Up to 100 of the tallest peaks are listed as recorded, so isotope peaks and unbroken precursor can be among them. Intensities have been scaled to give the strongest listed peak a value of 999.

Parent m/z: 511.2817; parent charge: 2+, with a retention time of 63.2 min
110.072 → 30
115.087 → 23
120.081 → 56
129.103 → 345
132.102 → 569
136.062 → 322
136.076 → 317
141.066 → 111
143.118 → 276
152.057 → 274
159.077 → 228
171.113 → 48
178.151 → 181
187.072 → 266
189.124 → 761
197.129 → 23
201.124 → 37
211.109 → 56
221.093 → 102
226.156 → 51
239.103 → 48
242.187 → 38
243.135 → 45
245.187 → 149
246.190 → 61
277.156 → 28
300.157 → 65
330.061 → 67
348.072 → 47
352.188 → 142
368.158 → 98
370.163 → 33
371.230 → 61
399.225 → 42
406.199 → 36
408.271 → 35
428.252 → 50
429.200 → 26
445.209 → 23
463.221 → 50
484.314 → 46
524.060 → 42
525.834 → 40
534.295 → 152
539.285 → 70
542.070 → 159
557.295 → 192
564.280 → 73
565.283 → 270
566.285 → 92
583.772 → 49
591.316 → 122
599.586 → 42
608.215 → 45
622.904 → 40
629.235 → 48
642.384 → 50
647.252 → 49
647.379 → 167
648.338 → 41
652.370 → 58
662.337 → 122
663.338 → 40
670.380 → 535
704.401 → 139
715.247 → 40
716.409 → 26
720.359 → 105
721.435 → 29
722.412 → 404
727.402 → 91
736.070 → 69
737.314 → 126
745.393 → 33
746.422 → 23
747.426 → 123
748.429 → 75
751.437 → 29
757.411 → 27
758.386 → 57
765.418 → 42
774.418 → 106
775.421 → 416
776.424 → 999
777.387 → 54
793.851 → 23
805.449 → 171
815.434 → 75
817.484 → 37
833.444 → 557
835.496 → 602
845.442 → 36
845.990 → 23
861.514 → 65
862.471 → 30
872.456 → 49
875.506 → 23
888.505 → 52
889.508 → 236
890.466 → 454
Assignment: GELKELYGL
Estimated probability: 0.99
Modified residues: none
Molecular formula: C47H76N10O15
Theoretical neutral mass: 1020.5492 Da
Explained intensity: 49%
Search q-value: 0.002
Source protein: Acyl-CoA-binding domain-containing protein 7 (ACBD7, Q8N6N7)
Species: Homo sapiens
Identified fragments:
* 132.102 = y1
* 136.076 = imm. Y
* 159.077 = a2
* 171.113 = y2-H2O
* 187.072 = b2
* 189.124 = y2
* 221.093 = internal-YG
* 242.187 = internal-LK
* 243.135 = internal-EL
* 277.156 = internal-LY
* 300.157 = b3
* 352.188 = y3
* 371.230 = internal-ELK
* 406.199 = internal-ELY
* 428.252 = b4
* 463.221 = internal-ELYG
* 484.314 = internal-LKEL
* 534.295 = internal-KELY
* 539.285 = b5-H2O
* 557.295 = b5
* 642.384 = a6
* 652.370 = b6-H2O
* 670.380 = b6
* 704.401 = y6-H2O
* 722.412 = y6
* 805.449 = a7
* 815.434 = b7-H2O
* 817.484 = y7-H2O
* 833.444 = b7
* 835.496 = y7
* 862.471 = a8
* 872.456 = b8-H2O
* 890.466 = b8

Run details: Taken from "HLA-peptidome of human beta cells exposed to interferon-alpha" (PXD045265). Species of origin: Homo sapiens. Sample conditions: strain: ECN90 beta-cell line; material: pancreatic beta cells; treatment: interferon-alpha; fraction: odd HPLC fractions pool. The analysis was done without digesting the sample with a protease. Instrument | Q Exactive HF.